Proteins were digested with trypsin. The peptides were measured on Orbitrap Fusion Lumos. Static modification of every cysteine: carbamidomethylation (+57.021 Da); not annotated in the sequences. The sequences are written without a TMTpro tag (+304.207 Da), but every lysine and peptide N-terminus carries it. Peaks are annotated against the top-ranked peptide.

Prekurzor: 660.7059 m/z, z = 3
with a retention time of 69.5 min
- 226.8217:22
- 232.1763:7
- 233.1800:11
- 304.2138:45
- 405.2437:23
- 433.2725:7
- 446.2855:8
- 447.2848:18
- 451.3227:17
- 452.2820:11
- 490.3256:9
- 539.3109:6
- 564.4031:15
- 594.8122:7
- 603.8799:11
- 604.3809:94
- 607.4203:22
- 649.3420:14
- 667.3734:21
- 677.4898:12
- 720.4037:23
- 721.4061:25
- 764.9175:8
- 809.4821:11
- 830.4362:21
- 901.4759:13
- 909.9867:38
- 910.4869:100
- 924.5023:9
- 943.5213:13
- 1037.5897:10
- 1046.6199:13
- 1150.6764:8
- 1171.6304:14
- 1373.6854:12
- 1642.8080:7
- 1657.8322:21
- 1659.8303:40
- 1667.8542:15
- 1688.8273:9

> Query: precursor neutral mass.
Subtract 1.00728 from the m/z and multiply the result by 3: 1979.096 Da.

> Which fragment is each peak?
304.21 y2++ | 721.41 y9++ | 405.24 y4++ | 607.42 y2 | 667.37 b3 | 830.44 b4 | 1171.63 b7 | 943.52 b5 | 1373.69 b9 | 809.48 y4 | 452.28 b1 | 1037.59 y6 | 924.50 y5 | 1150.68 y7 | 764.92 y10++ | 539.31 b2

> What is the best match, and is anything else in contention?
FSQYLLDSDKR
Certainty: 99%

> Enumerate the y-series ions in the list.
y2, y4, y5, y6, y7, y9 and y10.